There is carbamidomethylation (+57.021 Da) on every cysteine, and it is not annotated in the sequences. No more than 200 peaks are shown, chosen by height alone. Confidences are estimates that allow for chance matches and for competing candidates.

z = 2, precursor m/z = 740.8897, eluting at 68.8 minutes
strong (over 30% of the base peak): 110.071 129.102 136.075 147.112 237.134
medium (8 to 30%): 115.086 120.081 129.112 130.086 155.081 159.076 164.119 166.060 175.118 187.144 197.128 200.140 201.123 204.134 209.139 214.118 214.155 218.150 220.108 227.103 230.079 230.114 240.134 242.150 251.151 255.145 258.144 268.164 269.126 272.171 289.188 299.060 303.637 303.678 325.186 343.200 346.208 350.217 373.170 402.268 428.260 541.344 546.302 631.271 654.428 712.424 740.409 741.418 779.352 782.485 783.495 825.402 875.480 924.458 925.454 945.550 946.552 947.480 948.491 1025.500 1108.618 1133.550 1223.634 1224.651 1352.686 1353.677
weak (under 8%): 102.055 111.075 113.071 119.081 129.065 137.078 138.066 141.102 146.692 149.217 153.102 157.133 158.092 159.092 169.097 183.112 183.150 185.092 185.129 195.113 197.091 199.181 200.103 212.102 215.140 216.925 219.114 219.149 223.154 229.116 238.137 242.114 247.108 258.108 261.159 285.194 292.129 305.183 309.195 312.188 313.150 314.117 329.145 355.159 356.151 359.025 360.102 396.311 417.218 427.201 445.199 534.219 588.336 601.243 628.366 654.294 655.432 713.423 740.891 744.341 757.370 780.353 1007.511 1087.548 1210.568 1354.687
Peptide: KEDYYQILGVPR
ID confidence: confident, 99%
Monoisotopic mass: 1479.7722 Da
Precursor error: -4.9 ppm
Cleavages seen: 10 of 11
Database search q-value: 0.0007
Protein match: DnaJ homolog subfamily A member 3, mitochondrial (DNAJA3, Q96EY1)
Residues: 91-102
Taxon: Homo sapiens
Observed mass: 1479.765 Da
Annotated peaks:
- 102.055: immonium E
- 129.112: immonium R
- 136.075: immonium Y
- 137.078: immonium Y 13C
- 158.092: y1-NH3
- 175.118: y1
- 240.134: b2-H2O
- 255.145: y2-NH3
- 258.144: b2
- 272.171: y2
- 355.159: b3-H2O
- 373.170: b3
- 428.260: y4
- 541.344: y5
- 546.302: y9-NH3²⁺
- 654.428: y6
- 655.432: y6 13C
- 740.891: prec²⁺
- 782.485: y7
- 783.495: y7 13C
- 945.550: y8
- 946.552: y8 13C
- 1108.618: y9
- 1223.634: y10
- 1352.686: y11

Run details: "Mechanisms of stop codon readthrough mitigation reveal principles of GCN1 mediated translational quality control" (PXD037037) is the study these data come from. The study's record names Caenorhabditis elegans and Homo sapiens. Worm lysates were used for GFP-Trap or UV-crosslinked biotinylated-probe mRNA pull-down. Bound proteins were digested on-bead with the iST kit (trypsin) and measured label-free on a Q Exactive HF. Digestion was done with trypsin. Mass spectrometer: Q Exactive HF. Fragmentation method: HCD.